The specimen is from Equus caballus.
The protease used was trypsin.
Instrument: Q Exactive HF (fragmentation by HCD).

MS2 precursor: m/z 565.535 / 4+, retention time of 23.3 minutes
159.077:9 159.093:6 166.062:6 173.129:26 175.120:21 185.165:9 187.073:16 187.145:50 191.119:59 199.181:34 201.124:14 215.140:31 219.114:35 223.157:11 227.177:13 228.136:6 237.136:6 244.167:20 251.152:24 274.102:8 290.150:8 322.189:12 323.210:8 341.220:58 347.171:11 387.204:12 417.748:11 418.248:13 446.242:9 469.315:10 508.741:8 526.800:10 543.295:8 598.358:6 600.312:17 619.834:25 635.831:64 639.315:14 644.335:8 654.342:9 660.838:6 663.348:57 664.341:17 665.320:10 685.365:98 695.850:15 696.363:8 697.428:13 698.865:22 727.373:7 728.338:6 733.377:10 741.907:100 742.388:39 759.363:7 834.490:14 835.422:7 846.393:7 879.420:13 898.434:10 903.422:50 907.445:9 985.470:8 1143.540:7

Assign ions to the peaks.
y2+ +PK 244.167
y3+ +P 341.220
y4+ +K 469.315
y5+ +E 598.358
y6+ +V 697.428
y7+ +H 834.490
y7++ 417.748
y9++ +AF 526.800
y11++ +GE 619.834
y12++ +S 663.348
y13++ +A 698.865
y14++ +S 742.388
y16++ +GE 835.422
y18++ +GS 907.445
b2+ +AF 219.114
b3+ +A 290.150
b4+ +G 347.171
b5+ +V 446.242
y3-H2O+ 323.210
y12-H2O++ 654.342
y14-H2O++ 733.377
y18-H2O++ 898.434
a2+ 191.119
a5+ 418.248
int. AGV 228.136
int. SGE 274.102

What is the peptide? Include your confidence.
AFAGVGSGESASGEAFHVEKPPK 99%

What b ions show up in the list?
b2, b3, b4 and b5.

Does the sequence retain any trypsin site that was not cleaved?
Zero.

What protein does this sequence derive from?
Alpha-2-HS-glycoprotein (AHSG, A0A5F5Q0V8), residues 315 to 337.